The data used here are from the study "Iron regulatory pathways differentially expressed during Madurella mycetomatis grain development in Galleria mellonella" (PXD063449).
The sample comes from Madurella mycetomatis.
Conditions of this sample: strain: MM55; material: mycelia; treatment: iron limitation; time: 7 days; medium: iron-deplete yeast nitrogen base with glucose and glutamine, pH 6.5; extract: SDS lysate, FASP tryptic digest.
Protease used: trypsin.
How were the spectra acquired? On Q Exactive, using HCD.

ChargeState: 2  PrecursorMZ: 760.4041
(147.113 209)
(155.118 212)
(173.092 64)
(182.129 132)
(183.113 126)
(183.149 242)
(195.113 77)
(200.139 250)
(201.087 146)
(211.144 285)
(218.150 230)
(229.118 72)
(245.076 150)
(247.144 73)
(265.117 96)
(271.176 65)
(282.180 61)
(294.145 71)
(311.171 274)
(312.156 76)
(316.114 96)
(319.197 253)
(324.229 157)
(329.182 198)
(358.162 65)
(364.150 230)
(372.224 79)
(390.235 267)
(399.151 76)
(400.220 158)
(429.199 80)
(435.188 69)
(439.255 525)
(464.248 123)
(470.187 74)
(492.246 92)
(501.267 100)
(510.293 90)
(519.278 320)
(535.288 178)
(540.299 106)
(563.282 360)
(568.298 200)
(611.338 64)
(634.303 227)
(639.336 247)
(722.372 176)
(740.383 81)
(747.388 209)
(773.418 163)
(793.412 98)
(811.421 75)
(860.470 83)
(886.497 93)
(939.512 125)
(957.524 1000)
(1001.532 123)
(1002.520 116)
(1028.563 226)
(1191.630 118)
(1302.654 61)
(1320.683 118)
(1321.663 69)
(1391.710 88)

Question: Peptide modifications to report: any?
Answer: Negative.

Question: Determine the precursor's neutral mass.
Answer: It is 1518.794 Da, since (m/z − 1.00728) × 2 gives that value.

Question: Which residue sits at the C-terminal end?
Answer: The residue is lysine (K).

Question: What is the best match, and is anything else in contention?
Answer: KAEYAPLLDEATAK
Estimated confidence: 99%

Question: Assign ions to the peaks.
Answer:
957.524: y(9)
439.255: internal PLLD
563.282: b(5)
519.278: y(5)
211.144: internal PL
311.171: b(3)-H2O
390.235: y(4)
319.197: y(3)
200.139: b(2)
639.336: internal PLLDEA
183.149: internal PL-CO
218.150: y(2)
364.150: internal AEY
634.303: y(6)
1028.563: y(10)
147.113: y(1)
747.388: y(7)
568.298: internal PLLDE
329.182: b(3)
535.288: a(5)
773.418: b(7)
324.229: internal PLL
245.076: internal DE
201.087: internal AE
182.129: b(2)-H2O
183.113: b(2)-NH3
939.512: y(9)-H2O
464.248: a(4)
1001.532: b(9)
1191.630: y(11)
501.267: b(9)++
316.114: internal DEA
886.497: b(8)
492.246: b(4)
1391.710: y(13)
860.470: y(8)
429.199: internal LDEA
372.224: y(4)-H2O
312.156: b(3)-NH3
229.118: internal LD
435.188: internal AEYA
358.162: internal LDE
173.092: internal AT
1302.654: b(12)
282.180: internal APL

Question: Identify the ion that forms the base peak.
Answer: m/z 957.524 is labelled y(9), which refers to the last 9 residues (PLLDEATAK), charge 1+.

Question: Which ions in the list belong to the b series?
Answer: b2, b3, b4, b5, b7, b8, b9 and b12.

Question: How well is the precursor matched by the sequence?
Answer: m/z (calc) = 760.4038; error = +0.4 ppm.